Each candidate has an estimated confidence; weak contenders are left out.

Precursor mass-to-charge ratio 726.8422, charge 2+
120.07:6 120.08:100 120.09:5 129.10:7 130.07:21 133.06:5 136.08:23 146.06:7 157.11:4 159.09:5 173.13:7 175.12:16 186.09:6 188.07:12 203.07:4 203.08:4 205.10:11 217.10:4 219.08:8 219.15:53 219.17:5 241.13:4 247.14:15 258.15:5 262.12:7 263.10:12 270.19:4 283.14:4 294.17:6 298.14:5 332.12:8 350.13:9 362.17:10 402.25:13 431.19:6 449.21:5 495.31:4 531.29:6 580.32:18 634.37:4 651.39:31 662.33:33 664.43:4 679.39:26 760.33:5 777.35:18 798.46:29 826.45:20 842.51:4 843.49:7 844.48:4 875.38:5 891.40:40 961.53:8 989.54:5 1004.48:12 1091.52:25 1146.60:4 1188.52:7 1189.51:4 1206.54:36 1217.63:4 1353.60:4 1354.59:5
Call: VFDSLNDMENLR - 99%
Chemical formula: C61H97N17O22S; Calculated mass: 1451.6715 Da; Mass error: -1.1 ppm; Explained intensity: 56%; Bond coverage: 10 of 11; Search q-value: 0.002; Protein's organism: Salpingoeca rosetta; Order taken from the database: N10-L11
What each peak is:
120.07 6 none
120.08 100 F immonium
120.09 5 none
129.10 7 none
130.07 21 none
133.06 5 none
136.08 23 none
146.06 7 none
157.11 4 y1-H2O
159.09 5 none
173.13 7 none
175.12 16 y1
186.09 6 none
188.07 12 none
203.07 4 DS internal
203.08 4 none
205.10 11 none
217.10 4 none
219.08 8 none
219.15 53 a2
219.17 5 none
241.13 4 none
247.14 15 b2
258.15 5 none
262.12 7 none
263.10 12 FD internal
270.19 4 y2-H2O
283.14 4 none
294.17 6 none
298.14 5 none
332.12 8 FDS-H2O internal
350.13 9 FDS internal
362.17 10 b3
402.25 13 y3
431.19 6 b4-H2O
449.21 5 b4
495.31 4 none
531.29 6 y4
580.32 18 none
634.37 4 none
651.39 31 none
662.33 33 y5
664.43 4 none
679.39 26 none
760.33 5 y6-NH3
777.35 18 y6
798.46 29 none
826.45 20 none
842.51 4 none
843.49 7 none
844.48 4 none
875.38 5 none
891.40 40 y7
961.53 8 none
989.54 5 none
1004.48 12 y8
1091.52 25 y9
1146.60 4 none
1188.52 7 y10-H2O
1189.51 4 y10-NH3
1206.54 36 y10
1217.63 4 none
1353.60 4 y11
1354.59 5 none

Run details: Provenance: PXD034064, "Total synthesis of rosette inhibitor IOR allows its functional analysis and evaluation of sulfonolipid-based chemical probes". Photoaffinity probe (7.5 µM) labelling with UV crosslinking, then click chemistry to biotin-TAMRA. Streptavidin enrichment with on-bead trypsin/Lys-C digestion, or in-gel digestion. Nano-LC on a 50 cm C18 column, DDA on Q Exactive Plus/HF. The proteins had been digested by trypsin.